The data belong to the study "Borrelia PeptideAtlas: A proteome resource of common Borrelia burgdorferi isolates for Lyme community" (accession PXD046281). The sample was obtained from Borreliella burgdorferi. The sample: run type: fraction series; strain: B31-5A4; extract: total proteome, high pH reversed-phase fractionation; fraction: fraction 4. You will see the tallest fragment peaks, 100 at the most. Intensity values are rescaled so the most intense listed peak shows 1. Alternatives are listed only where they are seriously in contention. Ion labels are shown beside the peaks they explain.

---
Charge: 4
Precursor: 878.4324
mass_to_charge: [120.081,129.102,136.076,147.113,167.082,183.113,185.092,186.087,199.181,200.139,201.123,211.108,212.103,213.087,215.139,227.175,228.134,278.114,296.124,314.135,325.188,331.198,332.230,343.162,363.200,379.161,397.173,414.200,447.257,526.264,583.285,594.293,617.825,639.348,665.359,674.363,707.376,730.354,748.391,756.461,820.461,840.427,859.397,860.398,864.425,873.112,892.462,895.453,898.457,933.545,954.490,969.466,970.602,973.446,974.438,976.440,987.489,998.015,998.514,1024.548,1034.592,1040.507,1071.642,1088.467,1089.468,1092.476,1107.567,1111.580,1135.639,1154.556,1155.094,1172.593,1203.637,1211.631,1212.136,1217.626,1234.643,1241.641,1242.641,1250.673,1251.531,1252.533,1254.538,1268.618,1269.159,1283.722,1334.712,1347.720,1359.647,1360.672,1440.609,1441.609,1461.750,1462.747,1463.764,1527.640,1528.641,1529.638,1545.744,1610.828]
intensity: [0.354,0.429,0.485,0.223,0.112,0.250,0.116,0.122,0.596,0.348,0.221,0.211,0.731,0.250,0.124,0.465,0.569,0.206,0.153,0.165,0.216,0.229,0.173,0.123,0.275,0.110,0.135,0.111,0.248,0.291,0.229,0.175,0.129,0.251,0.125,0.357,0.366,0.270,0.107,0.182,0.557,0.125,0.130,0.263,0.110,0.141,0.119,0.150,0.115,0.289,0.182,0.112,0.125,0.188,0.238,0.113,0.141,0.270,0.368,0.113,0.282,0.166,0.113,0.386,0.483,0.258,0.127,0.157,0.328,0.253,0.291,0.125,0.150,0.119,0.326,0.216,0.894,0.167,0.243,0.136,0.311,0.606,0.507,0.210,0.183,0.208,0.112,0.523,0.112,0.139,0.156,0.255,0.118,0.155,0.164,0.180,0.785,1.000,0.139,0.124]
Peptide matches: unidentified